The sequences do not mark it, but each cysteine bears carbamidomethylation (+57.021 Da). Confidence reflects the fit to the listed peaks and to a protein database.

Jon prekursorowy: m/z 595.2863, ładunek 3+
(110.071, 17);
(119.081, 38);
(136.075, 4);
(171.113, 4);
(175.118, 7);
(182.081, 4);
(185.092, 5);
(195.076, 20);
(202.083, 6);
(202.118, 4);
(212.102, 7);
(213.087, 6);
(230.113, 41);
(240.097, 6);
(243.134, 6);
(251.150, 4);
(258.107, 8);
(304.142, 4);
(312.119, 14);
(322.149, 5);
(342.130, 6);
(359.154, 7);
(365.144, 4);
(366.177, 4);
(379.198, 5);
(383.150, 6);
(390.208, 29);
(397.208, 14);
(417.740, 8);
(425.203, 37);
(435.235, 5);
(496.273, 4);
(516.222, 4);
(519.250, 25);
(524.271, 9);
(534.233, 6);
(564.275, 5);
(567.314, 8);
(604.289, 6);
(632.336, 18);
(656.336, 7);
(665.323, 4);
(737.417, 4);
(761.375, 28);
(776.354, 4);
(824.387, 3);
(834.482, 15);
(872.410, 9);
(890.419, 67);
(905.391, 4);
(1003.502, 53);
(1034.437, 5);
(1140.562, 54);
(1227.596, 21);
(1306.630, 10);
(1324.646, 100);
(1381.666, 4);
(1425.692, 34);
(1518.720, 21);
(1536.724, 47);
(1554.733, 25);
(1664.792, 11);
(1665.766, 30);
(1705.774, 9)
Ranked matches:
1. TQETPSHLEELEGSAR - very high
Mods: none
Molecular formula: C73H118N22O30
Calculated monoisotopic mass: 1782.8384 Da
Precursor error: -0.8 ppm
Backbone bonds with an ion: 12 of 15
Marked peaks: 1324.646 [y12] | 890.419 [y8] | 1140.562 [y10] | 1003.502 [y9] | 1536.724 [y14-H2O] | 230.113 [b2] | 1425.692 [y13] | 1665.766 [y15-NH3] | 390.208 [y4] | 761.375 [y7] | 1554.733 [y14] | 519.250 [y5] | 1227.596 [y11] | 632.336 [y6] | 110.071 [imm(H)] | 1664.792 [y15-H2O] | 1306.630 [y12-H2O] | 872.410 [y8-H2O] | 258.107 [int QE] | 212.102 [b2-H2O] | 175.118 [y1] | 359.154 [b3] | 240.097 [int QE-H2O] | 243.134 [int LE] | 342.130 [b3-NH3] | 213.087 [b2-NH3] | 322.149 [int PSH] | 435.235 [int PSHL] | 185.092 [int PS] | 564.275 [int PSHLE] | 251.150 [int HL] | 202.118 [a2] | 304.142 [int PSH-H2O]

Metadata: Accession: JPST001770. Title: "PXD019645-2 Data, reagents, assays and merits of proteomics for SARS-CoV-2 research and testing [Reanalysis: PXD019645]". Digestion enzyme: trypsin. Which instrument? Orbitrap Fusion Lumos.